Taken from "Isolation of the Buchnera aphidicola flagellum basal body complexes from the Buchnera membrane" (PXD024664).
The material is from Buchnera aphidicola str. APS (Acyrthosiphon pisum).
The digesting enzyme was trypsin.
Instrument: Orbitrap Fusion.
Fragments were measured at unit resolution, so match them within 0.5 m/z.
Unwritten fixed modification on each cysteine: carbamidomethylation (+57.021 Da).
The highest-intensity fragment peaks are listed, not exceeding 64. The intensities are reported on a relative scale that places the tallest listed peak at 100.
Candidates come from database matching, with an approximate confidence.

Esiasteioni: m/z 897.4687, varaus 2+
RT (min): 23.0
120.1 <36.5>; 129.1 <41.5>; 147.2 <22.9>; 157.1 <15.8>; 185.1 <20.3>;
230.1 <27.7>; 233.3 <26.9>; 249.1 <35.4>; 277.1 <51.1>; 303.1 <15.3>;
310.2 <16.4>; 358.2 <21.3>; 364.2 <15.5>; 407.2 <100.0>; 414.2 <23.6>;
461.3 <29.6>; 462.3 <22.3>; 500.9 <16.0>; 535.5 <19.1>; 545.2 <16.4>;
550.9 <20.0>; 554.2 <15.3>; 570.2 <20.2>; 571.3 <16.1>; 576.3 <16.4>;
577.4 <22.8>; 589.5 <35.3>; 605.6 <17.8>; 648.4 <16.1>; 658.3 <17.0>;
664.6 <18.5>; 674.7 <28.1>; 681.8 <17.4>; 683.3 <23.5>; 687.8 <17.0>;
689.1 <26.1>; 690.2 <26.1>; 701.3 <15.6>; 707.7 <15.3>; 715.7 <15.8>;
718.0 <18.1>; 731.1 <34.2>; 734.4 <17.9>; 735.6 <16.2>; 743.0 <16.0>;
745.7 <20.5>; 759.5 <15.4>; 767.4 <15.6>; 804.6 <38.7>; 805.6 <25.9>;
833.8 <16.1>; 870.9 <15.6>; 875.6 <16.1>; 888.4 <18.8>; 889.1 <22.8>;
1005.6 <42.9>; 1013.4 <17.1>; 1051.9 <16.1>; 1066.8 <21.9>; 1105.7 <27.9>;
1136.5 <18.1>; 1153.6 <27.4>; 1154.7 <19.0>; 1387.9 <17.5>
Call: SDTQKEIENTIKPYK, secure, 99%
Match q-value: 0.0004
From protein: Protein HflK (hflK, P57631)
Residues whose order the peaks leave open: S1-Q4, K5-E6, I7-T10
Annotation: y3 407.2, y1-H2O 129.1, y9 1105.7, b6 689.1, b4-H2O 414.2, y1 147.2, b2-H2O 185.1, y4 535.5, precursor-H2O(2+) 888.4, b12 1387.9, y11(2+) 681.8, y2 310.2, y5 648.4